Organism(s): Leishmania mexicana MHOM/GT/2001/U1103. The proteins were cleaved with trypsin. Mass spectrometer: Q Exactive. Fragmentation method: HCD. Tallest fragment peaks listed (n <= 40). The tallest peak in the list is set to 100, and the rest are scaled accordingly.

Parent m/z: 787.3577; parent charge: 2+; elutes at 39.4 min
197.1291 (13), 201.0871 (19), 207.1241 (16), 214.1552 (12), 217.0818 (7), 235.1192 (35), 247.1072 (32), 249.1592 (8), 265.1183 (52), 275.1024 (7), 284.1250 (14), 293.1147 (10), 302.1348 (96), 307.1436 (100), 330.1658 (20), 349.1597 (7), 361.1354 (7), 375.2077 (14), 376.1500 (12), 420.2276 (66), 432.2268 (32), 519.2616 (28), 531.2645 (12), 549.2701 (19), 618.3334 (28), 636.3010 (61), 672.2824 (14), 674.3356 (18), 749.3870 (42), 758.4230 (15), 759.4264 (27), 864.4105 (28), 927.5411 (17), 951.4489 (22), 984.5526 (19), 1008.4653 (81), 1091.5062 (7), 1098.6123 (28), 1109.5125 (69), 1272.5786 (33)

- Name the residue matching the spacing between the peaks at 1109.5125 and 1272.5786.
  The difference is 163.0661, which corresponds to tyrosine (Y), residue mass 163.0633.

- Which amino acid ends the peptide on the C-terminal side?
  Lysine, symbol K.

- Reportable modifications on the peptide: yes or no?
  Yes, record carbamidomethylation on C13.

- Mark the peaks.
  307.1436 is y2+, 420.2276 is y3+, 549.2701 is y4+, 636.3010 is y5+, 749.3870 is y6+, 864.4105 is y7+, 951.4489 is y8+, 1008.4653 is y9+, 1109.5125 is y10+, 1272.5786 is y11+, 302.1348 is b3+, 531.2645 is y4-H2O+, 1091.5062 is y10-H2O+, 284.1250 is b3-H2O+, 201.0871 is internal AE, 217.0818 is internal SE, 247.1072 is internal YT-H2O, 265.1183 is internal YT, 275.1024 is internal EY-H2O, 293.1147 is internal EY, 330.1658 is internal LSE, 361.1354 is internal TGSD

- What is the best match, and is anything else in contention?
  TAEYTGSDLSELC(+57.02)K 0.99

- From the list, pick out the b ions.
  b3.